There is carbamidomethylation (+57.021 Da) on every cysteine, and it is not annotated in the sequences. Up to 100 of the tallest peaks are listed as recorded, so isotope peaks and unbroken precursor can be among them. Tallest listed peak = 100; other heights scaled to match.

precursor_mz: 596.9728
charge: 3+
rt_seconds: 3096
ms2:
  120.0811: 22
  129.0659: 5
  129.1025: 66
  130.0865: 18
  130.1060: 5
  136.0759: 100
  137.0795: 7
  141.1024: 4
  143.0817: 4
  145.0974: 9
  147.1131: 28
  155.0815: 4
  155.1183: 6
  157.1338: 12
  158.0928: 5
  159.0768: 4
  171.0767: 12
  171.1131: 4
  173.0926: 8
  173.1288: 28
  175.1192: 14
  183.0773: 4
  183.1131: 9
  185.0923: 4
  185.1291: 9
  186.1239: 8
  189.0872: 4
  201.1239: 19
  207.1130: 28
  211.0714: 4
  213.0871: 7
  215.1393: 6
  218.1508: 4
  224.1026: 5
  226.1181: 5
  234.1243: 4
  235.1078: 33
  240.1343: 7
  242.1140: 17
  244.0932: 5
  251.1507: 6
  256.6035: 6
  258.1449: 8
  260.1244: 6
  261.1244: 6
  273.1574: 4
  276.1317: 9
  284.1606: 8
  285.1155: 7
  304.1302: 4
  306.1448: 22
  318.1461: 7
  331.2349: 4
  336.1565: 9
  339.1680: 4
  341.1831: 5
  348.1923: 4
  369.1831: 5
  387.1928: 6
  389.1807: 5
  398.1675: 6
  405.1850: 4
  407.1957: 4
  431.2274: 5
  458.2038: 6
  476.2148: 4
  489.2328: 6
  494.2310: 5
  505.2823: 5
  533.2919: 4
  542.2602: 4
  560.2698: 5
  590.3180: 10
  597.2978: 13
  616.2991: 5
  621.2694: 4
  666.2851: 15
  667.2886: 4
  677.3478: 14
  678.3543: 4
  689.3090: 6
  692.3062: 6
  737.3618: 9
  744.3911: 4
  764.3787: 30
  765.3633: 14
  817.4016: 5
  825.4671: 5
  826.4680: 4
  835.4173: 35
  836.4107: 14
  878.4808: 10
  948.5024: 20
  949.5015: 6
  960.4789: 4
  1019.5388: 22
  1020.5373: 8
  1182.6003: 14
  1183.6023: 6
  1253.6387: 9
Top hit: ISTAYAYALASSGKEEK
Confidence in the match: very high, 99%
Mods: none
Monoisotopic mass: 1787.8941 Da
Error: +1.4 ppm
Intensity explained: 54%
Bond coverage: 11 of 16
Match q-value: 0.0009
From protein: Uncharacterized protein (TDE_1613, Q73M96)
Location: 102-118
Taxon: Treponema denticola
Observed mass: 1787.897 Da
Residues whose order the peaks leave open: I1-S2, T3-Y5, K14-E16
Peak labels: 136.0759 imm(Y), 129.1025 y1-H2O, 835.4173 y8, 764.3787 y7, 147.1131 y1, 173.1288 a2, 306.1448 int(AYA), 1019.5388 y10, 948.5024 y9, 201.1239 b2, 130.0865 y1-NH3, 242.1140 int(STA-H2O), 677.3478 y6, 1182.6003 y11, 590.3180 y5, 336.1565 int(TAY), 183.1131 b2-H2O, 1253.6387 y12, 1020.5373 y10+i, 284.1606 b3-H2O, 258.1449 y2-H2O, 318.1461 int(TAY-H2O), 137.0795 imm(Y)+i, 1183.6023 y11+i, 949.5015 y9+i, 387.1928 y3-H2O, 260.1244 int(STA), 130.1060 y1-H2O+i, 817.4016 y8-H2O, 348.1923 int(YAL), 407.1957 int(TAYA), 678.3543 y6+i, 533.2919 y4, 273.1574 int(SGK)

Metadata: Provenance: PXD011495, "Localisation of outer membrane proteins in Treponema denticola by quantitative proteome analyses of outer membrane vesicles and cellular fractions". The sample derives from Treponema denticola ATCC 35405. Protein cleavage by trypsin. Fragment spectra were generated by HCD and measured on Q Exactive.